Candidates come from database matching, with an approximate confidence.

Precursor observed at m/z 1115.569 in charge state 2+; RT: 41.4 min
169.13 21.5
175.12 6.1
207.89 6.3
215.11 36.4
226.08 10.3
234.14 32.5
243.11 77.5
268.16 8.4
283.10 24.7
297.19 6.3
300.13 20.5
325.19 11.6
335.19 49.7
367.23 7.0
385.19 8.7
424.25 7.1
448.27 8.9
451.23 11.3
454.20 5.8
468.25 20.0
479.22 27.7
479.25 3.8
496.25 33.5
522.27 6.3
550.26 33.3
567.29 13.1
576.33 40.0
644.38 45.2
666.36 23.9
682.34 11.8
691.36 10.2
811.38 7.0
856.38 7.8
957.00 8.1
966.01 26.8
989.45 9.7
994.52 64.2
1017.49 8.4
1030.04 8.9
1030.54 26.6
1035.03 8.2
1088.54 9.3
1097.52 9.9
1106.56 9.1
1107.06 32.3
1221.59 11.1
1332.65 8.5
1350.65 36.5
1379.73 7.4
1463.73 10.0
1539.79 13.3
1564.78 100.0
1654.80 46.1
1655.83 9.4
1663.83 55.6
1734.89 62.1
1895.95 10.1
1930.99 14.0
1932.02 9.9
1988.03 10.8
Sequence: (cam)-NAGPVAVTIETTRGDDGALTSK (confidence 50%); anything else (confidence 50%)
Peak annotations:
215.11,a2
226.08,b2-NH3
234.14,y2
243.11,b2
268.16,int. PVA
283.10,b3-NH3
300.13,b3
325.19,int. AGPV
335.19,y3
367.23,int. PVAV
448.27,y4
468.25,a5
479.22,b5-NH3
496.25,b5
550.26,b6-NH3
567.29,b6
576.33,y6
666.36,b7
691.36,y7
957.00,y19-H2O²⁺
966.01,y19²⁺
994.52,y20²⁺
1030.04,y21²⁺
1106.56,precursor-H2O²⁺
1107.06,precursor-NH3²⁺
1221.59,y12
1332.65,y13-H2O
1350.65,y13
1463.73,y14
1539.79,b15
1564.78,y15
1654.80,b16
1663.83,y16
1734.89,y17
1895.95,b19
1930.99,y19
1988.03,y20

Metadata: The sample analysed here came from Phaeodactylum tricornutum. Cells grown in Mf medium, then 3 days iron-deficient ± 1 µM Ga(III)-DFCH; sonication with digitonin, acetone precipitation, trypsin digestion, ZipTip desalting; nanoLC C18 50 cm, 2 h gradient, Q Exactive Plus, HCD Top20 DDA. The digesting enzyme was trypsin. Recorded on Q Exactive Plus.